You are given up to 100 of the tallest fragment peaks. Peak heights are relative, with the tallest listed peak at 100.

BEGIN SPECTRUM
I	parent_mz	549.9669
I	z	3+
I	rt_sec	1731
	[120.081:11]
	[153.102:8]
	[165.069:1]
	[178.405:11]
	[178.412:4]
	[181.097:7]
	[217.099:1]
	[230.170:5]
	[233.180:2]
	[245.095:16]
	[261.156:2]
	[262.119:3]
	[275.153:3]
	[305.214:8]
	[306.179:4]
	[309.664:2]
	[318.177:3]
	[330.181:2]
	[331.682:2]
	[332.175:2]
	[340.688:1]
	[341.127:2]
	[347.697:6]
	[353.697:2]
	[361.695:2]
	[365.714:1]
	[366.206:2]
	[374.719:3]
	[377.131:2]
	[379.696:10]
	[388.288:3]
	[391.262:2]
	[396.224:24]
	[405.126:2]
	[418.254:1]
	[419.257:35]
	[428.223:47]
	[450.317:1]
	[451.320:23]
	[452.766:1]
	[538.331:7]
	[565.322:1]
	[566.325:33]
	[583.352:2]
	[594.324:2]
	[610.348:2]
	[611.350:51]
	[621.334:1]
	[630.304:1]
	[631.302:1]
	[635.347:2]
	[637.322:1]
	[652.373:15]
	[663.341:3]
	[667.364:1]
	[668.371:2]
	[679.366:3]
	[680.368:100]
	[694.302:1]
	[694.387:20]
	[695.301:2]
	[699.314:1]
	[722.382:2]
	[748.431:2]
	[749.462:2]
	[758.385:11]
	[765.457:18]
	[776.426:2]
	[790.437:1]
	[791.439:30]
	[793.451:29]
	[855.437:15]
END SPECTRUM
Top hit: [TMTpro]-NFNLPM[Oxidation]C[Carbamidomethyl]K[TMTpro]
Assignment confidence: almost certain, 99%
Modified residues: a TMTpro tag on the N-terminus, oxidation on M6, carbamidomethylation on C7 and a TMTpro tag on K8
Formula: C60[13C]14H120N14[15N]4O19S2
Theoretical neutral mass: 1646.8770 Da
Intensity explained: 84%
Source protein: Succinyl-CoA:3-ketoacid coenzyme A transferase 1, mitochondrial (OXCT1, P55809)
Protein positions: 229-236
Neutral mass: 1646.879 Da
Order not shown by the fragments: none
Annotation:
y(1): 451.320
y(2): 611.350
y(2)++: 306.179
y(3): 758.385
y(3)++: 379.696
y(4): 855.437
y(4)++: 428.223
b(1): 419.257
b(2): 566.325
b(3): 680.368
b(4): 793.451
y(2)-NH3: 594.324
y(3)-CH4SO: 694.387
y(3)-CH4SO++: 347.697
y(4)-CH4SO: 791.439
y(4)-CH4SO++: 396.224
b(3)-NH3: 663.341
b(4)-NH3: 776.426
a(1): 391.262
a(2): 538.331
a(3): 652.373
a(4): 765.457
int PM[Oxidation]-CO: 217.099
int PM[Oxidation]: 245.095
int FN: 262.119
int PM[Oxidation]C[Carbamidomethyl]: 405.126
Imm-F: 120.081
intact tag: 305.214

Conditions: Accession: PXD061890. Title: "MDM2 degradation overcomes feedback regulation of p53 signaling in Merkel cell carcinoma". The sample comes from Homo sapiens. Peptides were generated by digestion with trypsin. Acquisition details: instrument Orbitrap Fusion Lumos, fragmentation HCD.